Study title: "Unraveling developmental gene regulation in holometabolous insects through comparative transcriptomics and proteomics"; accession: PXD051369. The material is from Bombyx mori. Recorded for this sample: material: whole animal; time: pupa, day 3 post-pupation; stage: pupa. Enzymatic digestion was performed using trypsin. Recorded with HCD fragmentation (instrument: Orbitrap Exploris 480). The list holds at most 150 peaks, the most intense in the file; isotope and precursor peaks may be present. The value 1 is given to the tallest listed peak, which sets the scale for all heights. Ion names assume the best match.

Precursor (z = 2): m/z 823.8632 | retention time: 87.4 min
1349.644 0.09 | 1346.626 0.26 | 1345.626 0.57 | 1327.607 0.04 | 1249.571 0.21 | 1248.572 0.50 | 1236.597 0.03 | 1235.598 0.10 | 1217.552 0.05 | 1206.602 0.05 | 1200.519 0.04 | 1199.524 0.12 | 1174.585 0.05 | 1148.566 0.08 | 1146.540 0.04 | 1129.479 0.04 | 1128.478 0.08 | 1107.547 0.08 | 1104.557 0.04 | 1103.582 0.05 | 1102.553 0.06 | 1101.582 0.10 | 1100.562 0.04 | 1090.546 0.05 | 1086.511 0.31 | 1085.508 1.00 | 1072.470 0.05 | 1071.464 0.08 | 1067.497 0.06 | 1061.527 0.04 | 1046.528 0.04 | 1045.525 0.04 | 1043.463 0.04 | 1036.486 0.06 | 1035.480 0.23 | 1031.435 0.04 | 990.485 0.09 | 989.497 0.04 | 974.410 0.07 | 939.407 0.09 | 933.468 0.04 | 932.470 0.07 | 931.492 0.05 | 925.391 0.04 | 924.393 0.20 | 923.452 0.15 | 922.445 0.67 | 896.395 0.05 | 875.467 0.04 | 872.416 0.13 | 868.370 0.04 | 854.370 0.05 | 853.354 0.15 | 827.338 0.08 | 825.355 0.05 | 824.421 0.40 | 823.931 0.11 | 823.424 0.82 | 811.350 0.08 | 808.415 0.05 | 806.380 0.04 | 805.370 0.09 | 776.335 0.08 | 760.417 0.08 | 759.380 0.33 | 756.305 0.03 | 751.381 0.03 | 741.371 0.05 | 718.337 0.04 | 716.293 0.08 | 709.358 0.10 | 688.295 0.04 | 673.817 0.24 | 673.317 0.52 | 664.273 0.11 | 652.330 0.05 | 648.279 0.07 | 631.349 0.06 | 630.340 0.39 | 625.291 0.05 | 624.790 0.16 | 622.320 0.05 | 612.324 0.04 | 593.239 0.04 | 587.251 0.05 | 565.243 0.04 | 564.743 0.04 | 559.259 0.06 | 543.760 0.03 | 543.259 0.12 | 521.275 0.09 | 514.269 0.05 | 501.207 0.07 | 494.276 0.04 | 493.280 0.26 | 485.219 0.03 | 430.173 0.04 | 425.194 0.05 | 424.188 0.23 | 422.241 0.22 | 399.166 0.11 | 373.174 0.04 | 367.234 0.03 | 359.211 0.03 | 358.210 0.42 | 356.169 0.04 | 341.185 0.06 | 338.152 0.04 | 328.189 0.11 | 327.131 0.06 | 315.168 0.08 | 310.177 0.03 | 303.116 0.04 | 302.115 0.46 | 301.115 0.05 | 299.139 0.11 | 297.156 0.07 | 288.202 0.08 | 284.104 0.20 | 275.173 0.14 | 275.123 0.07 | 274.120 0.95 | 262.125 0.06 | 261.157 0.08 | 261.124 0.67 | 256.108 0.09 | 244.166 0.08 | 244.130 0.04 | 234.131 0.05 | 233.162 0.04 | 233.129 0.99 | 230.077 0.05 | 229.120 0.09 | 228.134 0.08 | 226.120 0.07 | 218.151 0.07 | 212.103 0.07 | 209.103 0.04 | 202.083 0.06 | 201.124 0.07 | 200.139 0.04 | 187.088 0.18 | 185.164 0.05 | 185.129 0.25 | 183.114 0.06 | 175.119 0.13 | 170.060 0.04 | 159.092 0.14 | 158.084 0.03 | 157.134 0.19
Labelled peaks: y2 at 218.151 | y3 at 275.173 | y4 at 422.241 | y5 at 493.280 | y6 at 630.340 | y7 at 759.380 | y8 at 922.445 | y9 at 1085.508 | y9²⁺ at 543.259 | y10 at 1248.572 | y10²⁺ at 624.790 | y11 at 1345.626 | y11²⁺ at 673.317 | b2 at 302.115 | b3 at 399.166 | y2-H2O at 200.139 | y2-NH3 at 201.124 | y7-H2O at 741.371 | y9-H2O at 1067.497 | y11-H2O at 1327.607 | b2-H2O at 284.104 | a2 at 274.120 | internal HA at 209.103 | internal PY-CO at 233.129 | internal PY at 261.124 | internal PYY at 424.188 | internal YEH at 430.173 | internal EHAF at 485.219 | internal PYYY at 587.251 | internal YYEH at 593.239 | internal PYYYE at 716.293 | internal PYYYEH at 853.354 | Imm-W at 159.092 | internal PY-CO M+1 at 234.131 | internal PY M+1 at 262.125 | a2 M+1 at 275.123 | b2 M+1 at 303.116 | internal PYY M+1 at 425.194 | y9²⁺ M+1 at 543.760 | y10²⁺ M+1 at 625.291 | y11²⁺ M+1 at 673.817 | y8 M+1 at 923.452 | y9 M+1 at 1086.511 | y10 M+1 at 1249.571 | y11 M+1 at 1346.626
Candidates:
- DWPYYYEHAFGAK | 90%
Calculated monoisotopic mass: 1645.7201 Da
Bonds covered: 10 of 12
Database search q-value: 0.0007
Protein match: GB1/RHD3-type G domain-containing protein (101737960, A0A8R2ANI8)
Residues whose order the peaks leave open: D1-W2, A12-K13
Probably co-isolated: LALNSLYYSTYPNK, 2+, precursor 823.92. Ions: b2 at 185.129 | y2 at 261.157 | y3 at 358.210 | y4 at 521.275 | y5 at 622.320 | y6 at 709.358 | y7 at 872.416 | y8 at 1035.480 | y9 at 1148.566 | y10 at 1235.598 | y11 at 1349.644